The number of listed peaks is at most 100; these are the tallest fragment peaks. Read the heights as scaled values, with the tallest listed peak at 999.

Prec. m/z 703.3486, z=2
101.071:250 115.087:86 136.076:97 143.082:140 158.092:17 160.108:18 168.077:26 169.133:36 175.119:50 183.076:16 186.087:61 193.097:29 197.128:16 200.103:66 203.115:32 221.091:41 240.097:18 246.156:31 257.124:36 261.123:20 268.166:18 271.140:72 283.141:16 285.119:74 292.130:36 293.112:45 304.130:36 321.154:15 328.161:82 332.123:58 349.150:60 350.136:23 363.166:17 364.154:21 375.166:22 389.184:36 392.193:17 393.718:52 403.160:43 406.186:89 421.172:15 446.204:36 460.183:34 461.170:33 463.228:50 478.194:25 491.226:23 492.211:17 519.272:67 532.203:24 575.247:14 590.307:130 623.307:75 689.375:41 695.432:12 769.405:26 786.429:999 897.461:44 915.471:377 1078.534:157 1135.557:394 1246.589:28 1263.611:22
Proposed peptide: AAQGYEPVALC(cam)AR (99%)
Chemical formula: C60H96N18O19S; Calculated mass: 1404.6820 Da; Mass error: +0.5 ppm; Matched intensity: 86%; Protein: Myo-inositol 2-dehydrogenase (FRAAL3556, Q0RJW1); Position in protein: 23-35; Protein's organism: Frankia alni
Annotated peaks: 101.071: imm. Q; 115.087: a2; 136.076: imm. Y; 143.082: b2; 158.092: y1-NH3; 169.133: internal PV-CO; 175.119: y1; 186.087: internal QG; 193.097: internal GY-CO; 197.128: internal PV; 200.103: internal AQ; 221.091: internal GY; 246.156: y2; 257.124: internal AQG; 268.166: internal PVA; 271.140: b3; 293.112: internal YE; 328.161: b4; 332.123: internal GYE-H2O; 349.150: internal QGY; 350.136: internal GYE; 393.718: y7^2+; 406.186: y3; 463.228: a5; 478.194: internal QGYE; 491.226: b5; 519.272: y4; 590.307: y5; 623.307: y11-H2O^2+; 689.375: y6; 769.405: y7-NH3; 786.429: y7; 897.461: y8-H2O; 915.471: y8; 1078.534: y9; 1135.557: y10; 1246.589: y11-NH3; 1263.611: y11

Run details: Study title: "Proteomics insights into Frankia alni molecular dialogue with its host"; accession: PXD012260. Species of origin: Frankia alni ACN14a. Sample details: strain: ACN14a. The proteins underwent trypsin digestion. Spectra from Q Exactive.